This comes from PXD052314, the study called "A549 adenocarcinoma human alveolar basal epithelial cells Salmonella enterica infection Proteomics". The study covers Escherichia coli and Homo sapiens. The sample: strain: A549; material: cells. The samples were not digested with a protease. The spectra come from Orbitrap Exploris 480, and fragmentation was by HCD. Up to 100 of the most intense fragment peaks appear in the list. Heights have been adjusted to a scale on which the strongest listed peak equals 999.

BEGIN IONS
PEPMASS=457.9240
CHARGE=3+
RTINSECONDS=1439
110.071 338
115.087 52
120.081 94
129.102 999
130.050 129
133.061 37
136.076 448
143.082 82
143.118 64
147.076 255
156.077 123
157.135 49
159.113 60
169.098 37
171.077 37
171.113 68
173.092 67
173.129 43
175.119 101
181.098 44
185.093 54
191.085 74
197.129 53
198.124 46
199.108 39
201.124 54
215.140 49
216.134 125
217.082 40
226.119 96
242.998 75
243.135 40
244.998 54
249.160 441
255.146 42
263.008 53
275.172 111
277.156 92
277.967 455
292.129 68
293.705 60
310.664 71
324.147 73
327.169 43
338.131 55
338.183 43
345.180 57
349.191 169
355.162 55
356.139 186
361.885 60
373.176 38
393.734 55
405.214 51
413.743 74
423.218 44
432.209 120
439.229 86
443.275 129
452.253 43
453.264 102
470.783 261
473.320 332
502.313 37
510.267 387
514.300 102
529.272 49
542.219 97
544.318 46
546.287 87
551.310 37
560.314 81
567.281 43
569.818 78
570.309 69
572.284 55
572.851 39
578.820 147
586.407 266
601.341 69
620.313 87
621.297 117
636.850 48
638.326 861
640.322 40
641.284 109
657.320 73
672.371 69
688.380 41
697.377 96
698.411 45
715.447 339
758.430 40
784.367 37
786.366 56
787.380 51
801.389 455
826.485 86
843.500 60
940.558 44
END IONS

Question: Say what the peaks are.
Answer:
173.09,b3^2
198.12,b2-H2O
199.11,b2-NH3
216.13,b2
293.71,y5^2
327.17,b3-H2O
345.18,b3
355.16,internal PQE
413.74,y7-NH3^2
432.21,b4
452.25,parent-NH3^3
470.78,y8^2
473.32,y4
514.30,y9^2
569.82,y10-H2O^2
570.31,y10-NH3^2
578.82,y10^2
586.41,y5
657.32,b6
698.41,y6-NH3
715.45,y6
786.37,b7
826.49,y7-NH3
843.50,y7
940.56,y8

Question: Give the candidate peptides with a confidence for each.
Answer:
  SKESPQEIARKV - 99%

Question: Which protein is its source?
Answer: Sorbitol dehydrogenase (SORD, Q00796, Homo sapiens), residues 225 to 236.

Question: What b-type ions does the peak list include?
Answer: b2, b3, b4, b6 and b7.